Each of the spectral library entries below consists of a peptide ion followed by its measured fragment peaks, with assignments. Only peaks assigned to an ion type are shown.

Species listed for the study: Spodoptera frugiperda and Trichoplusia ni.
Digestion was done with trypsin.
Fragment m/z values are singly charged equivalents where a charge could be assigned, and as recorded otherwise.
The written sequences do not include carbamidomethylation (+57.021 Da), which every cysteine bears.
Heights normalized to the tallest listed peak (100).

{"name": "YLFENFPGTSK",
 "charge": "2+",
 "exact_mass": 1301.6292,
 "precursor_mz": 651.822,
 "MZ": [1139.574,1026.488,879.421,861.420,750.377,636.338,489.268,471.258,424.224,391.162,343.161,335.192,277.155,277.119,261.159,249.160,234.145,233.164,147.112,136.076,129.102,120.081],
 "intensity": [4,100,39,3,27,23,92,9,3,10,3,2,31,13,3,87,4,8,4,72,7,22],
 "ann": ["y10+","y9+","y8+","y8-H2O+","y7+","y6+","y5+","y5-H2O+","b3+","internal-FEN","internal-PGTS","y3+","b2+","internal-FE","internal-LF","a2+","y2+","internal-LF-CO","y1+","imm(Y)","y1-H2O+","imm(F)"]}
ID confidence: firm, 99%

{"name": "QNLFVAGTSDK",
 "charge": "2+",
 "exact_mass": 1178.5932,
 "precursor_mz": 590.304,
 "MZ": [1051.535,937.503,824.414,677.347,659.341,584.320,578.279,560.267,507.243,486.234,450.222,356.193,349.172,339.167,338.183,262.139,243.109,226.082,225.099,147.113,130.086,129.102,120.081],
 "intensity": [21,51,76,83,5,11,100,5,36,22,5,15,16,35,10,6,34,21,19,19,5,18,30],
 "ann": ["y10+","y9+","y8+","y7+","y7-H2O+","b5-H2O+","y6+","y6-H2O+","y5+","b4-NH3+","y4+","b3+","y3+","b3-NH3+","b3-H2O+","y2+","b2+","b2-NH3+","b2-H2O+","y1+","y1-NH3+","y1-H2O+","imm(F)"]}
ID confidence: firm, 99%

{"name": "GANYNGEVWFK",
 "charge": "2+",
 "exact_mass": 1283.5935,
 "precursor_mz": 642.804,
 "MZ": [1042.503,879.435,765.394,480.262,294.182,243.109,186.088,147.112,136.076,130.086,129.102,129.066,120.080],
 "intensity": [39,100,56,51,52,39,13,25,46,18,14,19,10],
 "ann": ["y8+","y7+","y6+","y3+","y2+","b3+","internal-AN","y1+","imm(Y)","y1-NH3+","y1-H2O+","b2+","imm(F)"]}
ID confidence: firm, 99%